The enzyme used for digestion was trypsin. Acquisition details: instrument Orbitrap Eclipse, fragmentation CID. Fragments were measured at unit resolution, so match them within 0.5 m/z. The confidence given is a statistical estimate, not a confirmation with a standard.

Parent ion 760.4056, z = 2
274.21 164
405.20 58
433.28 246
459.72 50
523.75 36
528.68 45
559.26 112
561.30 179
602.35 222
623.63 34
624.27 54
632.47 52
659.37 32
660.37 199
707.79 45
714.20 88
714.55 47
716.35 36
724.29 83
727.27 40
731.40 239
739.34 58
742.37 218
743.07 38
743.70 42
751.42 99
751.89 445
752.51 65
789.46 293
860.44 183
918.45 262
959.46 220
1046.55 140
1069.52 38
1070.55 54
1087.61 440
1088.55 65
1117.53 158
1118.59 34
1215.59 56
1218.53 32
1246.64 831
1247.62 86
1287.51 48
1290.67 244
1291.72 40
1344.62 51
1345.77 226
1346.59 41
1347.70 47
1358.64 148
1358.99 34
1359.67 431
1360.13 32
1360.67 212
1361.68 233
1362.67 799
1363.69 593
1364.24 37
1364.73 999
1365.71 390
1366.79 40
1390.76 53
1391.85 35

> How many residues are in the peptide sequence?
Residue count: 10.

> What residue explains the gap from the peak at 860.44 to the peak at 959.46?
The separation is 99.02, consistent with valine (V) at residue mass 99.07.

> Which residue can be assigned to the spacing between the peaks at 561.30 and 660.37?
A residue mass of 99.07, that of valine (V), matches the observed gap of 99.07.

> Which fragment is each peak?
274.21 → y2 +VR
602.35 → y5 +QAE
731.40 → y6 +E
860.44 → y7 +E
959.46 → y8 +V
1087.61 → y9 +Q
433.28 → b1 +[TMTpro]-Q
561.30 → b2 +Q
660.37 → b3 +V
789.46 → b4 +E
918.45 → b5 +E
1046.55 → b6 +Q
1117.53 → b7 +A
1246.64 → b8 +E
1345.77 → b9 +V
1069.52 → y9-H2O
1070.55 → y9-NH3
405.20 → a1
632.47 → a3
751.89 → precursor-H2O++
1088.55 → y9 13C
1118.59 → b7 13C
1247.62 → b8 13C
1346.59 → b9 13C

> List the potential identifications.
1. [TMTpro]-QQVEEQAEVR [99%]

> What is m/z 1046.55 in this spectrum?
m/z 1046.55 is due to b6, that is, the first 6 residues (QQVEEQ), charge 1+.

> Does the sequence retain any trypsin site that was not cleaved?
The peptide contains none.

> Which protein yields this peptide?
Superfamily II DNA and RNA helicase (KY5_6042, A0A291QGX1), residues 169 to 178.

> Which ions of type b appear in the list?
b1, b2, b3, b4, b5, b6, b7, b8 and b9.